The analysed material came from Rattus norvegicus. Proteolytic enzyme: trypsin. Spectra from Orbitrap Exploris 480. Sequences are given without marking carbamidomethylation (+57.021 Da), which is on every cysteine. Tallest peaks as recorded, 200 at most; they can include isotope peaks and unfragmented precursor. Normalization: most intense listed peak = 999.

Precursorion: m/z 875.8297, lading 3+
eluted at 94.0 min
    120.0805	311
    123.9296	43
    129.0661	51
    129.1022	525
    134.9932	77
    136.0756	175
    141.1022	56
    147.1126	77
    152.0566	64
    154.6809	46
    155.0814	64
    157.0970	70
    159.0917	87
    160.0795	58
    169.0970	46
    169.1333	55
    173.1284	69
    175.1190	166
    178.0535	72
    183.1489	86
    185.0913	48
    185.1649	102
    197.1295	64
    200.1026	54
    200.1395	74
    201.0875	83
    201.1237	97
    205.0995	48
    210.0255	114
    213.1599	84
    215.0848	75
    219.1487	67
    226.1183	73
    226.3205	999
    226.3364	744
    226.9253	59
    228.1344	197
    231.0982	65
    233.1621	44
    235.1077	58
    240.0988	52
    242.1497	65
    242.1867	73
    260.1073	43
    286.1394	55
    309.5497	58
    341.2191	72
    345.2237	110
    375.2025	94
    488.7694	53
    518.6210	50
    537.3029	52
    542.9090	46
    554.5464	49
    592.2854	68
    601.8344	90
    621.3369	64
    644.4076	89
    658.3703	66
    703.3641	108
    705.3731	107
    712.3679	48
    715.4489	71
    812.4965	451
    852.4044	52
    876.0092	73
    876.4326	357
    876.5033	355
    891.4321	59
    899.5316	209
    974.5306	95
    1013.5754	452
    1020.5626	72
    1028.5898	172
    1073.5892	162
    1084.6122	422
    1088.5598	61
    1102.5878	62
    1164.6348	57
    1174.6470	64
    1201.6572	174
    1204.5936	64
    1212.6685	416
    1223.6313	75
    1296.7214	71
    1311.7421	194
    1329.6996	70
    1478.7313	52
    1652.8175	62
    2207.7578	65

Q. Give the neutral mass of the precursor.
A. The neutral mass is 2624.467 Da, from (m/z − 1.00728) × 3.

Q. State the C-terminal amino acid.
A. It is arginine (R).

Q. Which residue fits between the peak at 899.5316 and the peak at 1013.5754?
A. A difference of 114.0438 is observed; it matches asparagine (N), residue mass 114.0429.

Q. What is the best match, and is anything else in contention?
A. LKSVDNGIFVQLVQANSPASLVGLR
Match probability: 0.99

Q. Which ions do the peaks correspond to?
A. y1 at 175.12, y3 at 345.22, y6 at 644.41, y7 at 715.45, y8 at 812.50, y9 at 899.53, y10 at 1013.58, y11 at 1084.61, y12 at 1212.67, y13 at 1311.74, b2 at 242.19, b9 at 974.53, b10 at 1073.59, b10^2 at 537.30, b11 at 1201.66, b12-18 at 1296.72, VQL internal at 341.22, FVQ internal at 375.20, imm F at 120.08